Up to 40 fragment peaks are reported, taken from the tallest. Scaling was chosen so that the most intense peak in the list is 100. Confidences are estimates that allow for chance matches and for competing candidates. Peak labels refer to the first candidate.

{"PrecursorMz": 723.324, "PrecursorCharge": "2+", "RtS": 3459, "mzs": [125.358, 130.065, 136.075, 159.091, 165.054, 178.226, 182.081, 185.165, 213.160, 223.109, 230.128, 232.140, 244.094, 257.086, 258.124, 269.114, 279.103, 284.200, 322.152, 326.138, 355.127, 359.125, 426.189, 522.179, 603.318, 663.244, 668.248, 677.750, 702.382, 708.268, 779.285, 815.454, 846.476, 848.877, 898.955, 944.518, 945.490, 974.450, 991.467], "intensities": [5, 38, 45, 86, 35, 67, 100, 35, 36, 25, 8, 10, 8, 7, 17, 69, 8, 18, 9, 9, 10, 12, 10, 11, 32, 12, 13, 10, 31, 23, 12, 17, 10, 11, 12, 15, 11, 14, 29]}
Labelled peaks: 182.081 = y1+ | 159.091 = imm W | 269.114 = y2+ | 136.075 = imm Y | 213.160 = b2+ | 185.165 = a2+ | 991.467 = b8+ | 284.200 = b3+ | 258.124 = int. AW | 244.094 = int. NE | 230.128 = int. AW-CO
Hits:
1) VLAWYDNEWSY | 99%
Elemental formula: C70H88N14O20 | Calculated mass: 1444.6299 Da | Explained intensity: 49% | From protein: Uncharacterized protein (I4F81_009581, A0ACC3CAQ7) | Residues: 384-394 | Cleavage: one end was not made by the enzyme

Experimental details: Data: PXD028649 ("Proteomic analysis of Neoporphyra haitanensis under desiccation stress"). Sampled organism(s): Pyropia haitanensis. Recorded for this sample: material: thalli; treatment: hydrated (control). Proteins were digested with trypsin. Fragment spectra were generated by HCD and measured on Orbitrap Fusion Lumos.